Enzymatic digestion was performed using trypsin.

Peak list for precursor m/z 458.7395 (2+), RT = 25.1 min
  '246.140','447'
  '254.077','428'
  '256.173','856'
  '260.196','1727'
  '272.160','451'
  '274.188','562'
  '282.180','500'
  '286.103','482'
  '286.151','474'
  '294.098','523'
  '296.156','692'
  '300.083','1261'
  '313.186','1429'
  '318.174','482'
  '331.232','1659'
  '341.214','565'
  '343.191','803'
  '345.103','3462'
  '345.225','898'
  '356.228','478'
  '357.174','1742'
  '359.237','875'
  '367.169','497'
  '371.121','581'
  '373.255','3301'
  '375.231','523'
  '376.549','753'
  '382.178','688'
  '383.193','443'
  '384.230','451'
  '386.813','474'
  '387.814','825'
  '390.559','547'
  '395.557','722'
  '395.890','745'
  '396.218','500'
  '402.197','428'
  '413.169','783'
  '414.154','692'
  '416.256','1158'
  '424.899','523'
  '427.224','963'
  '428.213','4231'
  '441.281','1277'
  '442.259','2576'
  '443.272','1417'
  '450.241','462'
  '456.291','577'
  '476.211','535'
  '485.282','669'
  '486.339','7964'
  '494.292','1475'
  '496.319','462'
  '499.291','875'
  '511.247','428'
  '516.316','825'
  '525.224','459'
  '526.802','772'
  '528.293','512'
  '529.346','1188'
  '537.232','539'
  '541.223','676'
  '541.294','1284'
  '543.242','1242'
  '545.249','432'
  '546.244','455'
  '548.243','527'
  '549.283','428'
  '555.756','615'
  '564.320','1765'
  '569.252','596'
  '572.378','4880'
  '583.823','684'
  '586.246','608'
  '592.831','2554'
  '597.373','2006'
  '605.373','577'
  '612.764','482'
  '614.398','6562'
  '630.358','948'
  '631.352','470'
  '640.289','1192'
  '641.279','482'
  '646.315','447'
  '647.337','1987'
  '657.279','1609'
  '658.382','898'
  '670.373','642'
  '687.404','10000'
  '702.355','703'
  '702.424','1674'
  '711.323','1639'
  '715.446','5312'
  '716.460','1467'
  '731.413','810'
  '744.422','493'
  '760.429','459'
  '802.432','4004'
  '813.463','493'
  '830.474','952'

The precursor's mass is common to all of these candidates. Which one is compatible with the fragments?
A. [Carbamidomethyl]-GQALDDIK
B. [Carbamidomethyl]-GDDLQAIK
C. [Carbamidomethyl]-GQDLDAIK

Final answer: B, [Carbamidomethyl]-GDDLQAIK. Counting the matched b and y ions gives 5 for A, 8 for B and 5 for C.

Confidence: 0.85
Annotated peaks:
y2	260.196
internal LQA	313.186
y3	331.232
b3	345.103
internal DLQ	357.174
internal DLQA	428.213
y4-H2O	441.281
y4-NH3	442.259
y5	572.378
b5	586.246
b6	657.279
y6-NH3	670.373
y6	687.404
y7	802.432